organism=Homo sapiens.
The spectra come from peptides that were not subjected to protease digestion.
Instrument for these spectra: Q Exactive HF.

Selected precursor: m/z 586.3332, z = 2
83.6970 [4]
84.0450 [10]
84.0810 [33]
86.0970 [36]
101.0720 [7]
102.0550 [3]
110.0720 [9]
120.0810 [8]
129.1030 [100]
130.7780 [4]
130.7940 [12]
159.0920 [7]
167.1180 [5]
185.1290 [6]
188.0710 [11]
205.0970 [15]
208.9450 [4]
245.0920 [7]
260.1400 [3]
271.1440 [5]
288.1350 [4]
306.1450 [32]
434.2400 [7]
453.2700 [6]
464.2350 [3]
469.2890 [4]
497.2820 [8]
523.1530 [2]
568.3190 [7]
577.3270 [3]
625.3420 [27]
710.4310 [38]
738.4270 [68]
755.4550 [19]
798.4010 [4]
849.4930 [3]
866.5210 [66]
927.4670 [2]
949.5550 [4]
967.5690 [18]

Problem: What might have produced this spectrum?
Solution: RSGPVAGIKTW
Estimated probability: 0.99
Competing matches: -

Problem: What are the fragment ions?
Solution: 84.0810 (imm K-NH3); 86.0970 (imm L/I); 159.0920 (imm W); 205.0970 (y1); 288.1350 (y2-H2O); 306.1450 (y2); 434.2400 (y3); 469.2890 (a5); 497.2820 (b5); 568.3190 (b6); 577.3270 (prec-H2O++); 625.3420 (b7); 710.4310 (a8); 738.4270 (b8); 849.4930 (b9-NH3); 866.5210 (b9); 949.5550 (b10-H2O); 967.5690 (b10)

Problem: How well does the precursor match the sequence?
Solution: The calculated value is m/z 586.3327, and the resulting error is +0.8 ppm.

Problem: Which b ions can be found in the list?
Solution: b5, b6, b7, b8, b9 and b10.

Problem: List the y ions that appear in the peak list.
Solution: y1, y2 and y3.